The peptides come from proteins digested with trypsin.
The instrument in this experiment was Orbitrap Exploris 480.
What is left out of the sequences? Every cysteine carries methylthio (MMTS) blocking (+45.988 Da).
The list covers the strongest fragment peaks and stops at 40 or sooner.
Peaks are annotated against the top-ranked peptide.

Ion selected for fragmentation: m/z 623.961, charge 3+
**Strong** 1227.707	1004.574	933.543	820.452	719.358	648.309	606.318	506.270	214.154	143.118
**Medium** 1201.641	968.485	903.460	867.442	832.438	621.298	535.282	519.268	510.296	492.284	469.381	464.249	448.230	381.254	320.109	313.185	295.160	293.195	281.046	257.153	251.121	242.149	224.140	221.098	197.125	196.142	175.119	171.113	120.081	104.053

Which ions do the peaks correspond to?
mz,ion
175.119,y_1
448.230,y_3
519.268,y_4
648.309,y_5
719.358,y_6
832.438,y_7
903.460,y_8
171.113,b_2
320.109,b_3
143.118,a_2
104.053,M immonium

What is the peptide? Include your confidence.
AVCMLSNTTAIAEAWSR
Confidence in the match: 99%
Probably co-isolated: QIAITLAATSTR, 2+, precursor 623.36. Ions: b_2 242.149, b_3 313.185, y_4 464.249, y_5 535.282, y_6 606.318, y_8 820.452, y_9 933.543, y_10 1004.574